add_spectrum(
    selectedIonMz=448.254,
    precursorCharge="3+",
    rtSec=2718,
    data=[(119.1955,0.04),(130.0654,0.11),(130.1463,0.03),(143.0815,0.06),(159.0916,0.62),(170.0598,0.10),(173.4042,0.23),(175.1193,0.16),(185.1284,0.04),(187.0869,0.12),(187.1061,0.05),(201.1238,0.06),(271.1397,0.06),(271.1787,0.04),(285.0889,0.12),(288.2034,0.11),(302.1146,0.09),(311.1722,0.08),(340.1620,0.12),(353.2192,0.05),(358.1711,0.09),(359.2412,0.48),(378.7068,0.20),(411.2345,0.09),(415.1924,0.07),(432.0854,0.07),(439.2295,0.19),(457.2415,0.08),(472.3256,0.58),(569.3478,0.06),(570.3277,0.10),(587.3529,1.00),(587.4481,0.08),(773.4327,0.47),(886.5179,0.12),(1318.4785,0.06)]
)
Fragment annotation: 175.12 -> y1 | 288.20 -> y2 | 359.24 -> y3 | 472.33 -> y4 | 587.35 -> y5 | 773.43 -> y6 | 886.52 -> y7 | 143.08 -> b2 | 271.14 -> b3 | 358.17 -> b4 | 457.24 -> b5 | 570.33 -> b6 | 271.18 -> y2-NH3 | 569.35 -> y5-H2O | 378.71 -> y6-NH3²⁺ | 340.16 -> b4-H2O | 439.23 -> b5-H2O | 185.13 -> int(LA) | 187.11 -> int(SV) | 302.11 -> int(WD) | 159.09 -> immonium W
Peptide call: AAQSVLWDLALR, probability 99%
Modified residues: none; Share of listed intensity explained: 78%; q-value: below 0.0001; From protein: Trigger factor (tig, A0A0D8FY46); Location: 352-363; Species: Ferrimicrobium acidiphilum; Neutral mass: 1341.740 Da; Stretches of unproven order: none

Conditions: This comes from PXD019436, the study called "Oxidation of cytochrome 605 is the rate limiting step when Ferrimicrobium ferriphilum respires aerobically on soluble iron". Sample from Ferrimicrobium acidiphilum DSM 19497. Sample conditions: strain: DSM 19497; material: cells. Proteins were subjected to digestion with trypsin. Instrument: Orbitrap Fusion (fragmentation by HCD).